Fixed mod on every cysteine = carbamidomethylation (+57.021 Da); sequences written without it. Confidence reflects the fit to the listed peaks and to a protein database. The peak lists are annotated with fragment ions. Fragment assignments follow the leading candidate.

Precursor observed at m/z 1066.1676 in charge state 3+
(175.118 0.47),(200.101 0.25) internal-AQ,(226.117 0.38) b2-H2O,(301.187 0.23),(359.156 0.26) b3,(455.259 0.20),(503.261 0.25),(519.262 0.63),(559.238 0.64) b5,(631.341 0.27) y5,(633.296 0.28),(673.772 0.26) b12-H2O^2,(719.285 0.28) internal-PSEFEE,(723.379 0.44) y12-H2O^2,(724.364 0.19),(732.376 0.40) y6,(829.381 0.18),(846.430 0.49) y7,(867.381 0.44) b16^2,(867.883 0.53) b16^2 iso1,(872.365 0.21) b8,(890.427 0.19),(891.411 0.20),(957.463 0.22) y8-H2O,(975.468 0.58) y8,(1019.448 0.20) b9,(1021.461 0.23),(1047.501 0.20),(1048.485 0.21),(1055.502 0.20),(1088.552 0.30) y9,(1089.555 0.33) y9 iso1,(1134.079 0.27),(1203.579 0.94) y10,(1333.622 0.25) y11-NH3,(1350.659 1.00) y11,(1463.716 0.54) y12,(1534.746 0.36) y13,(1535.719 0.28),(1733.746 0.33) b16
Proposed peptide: DKDAEPSEFEESVAQALFDLENTNQELK (strong, 90%)
Modified residues: none; Molecular formula: C137H210N34O54; Mass error: +2.4 ppm; Bonds covered: 13 of 27; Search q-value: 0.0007; Neutral mass: 3195.481 Da; Order not shown by the fragments: D1-D3, A4-E5, P6-E8, E10-Q15, N24-K28

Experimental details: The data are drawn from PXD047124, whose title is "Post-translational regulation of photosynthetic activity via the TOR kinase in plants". The sample was sourced from Nicotiana benthamiana. Sample conditions: material: leaf; treatment: biotin labelling; time: 2 h; extract: streptavidin enrichment of biotinylated proteins. Digestion: trypsin. Measured on Q Exactive (HCD).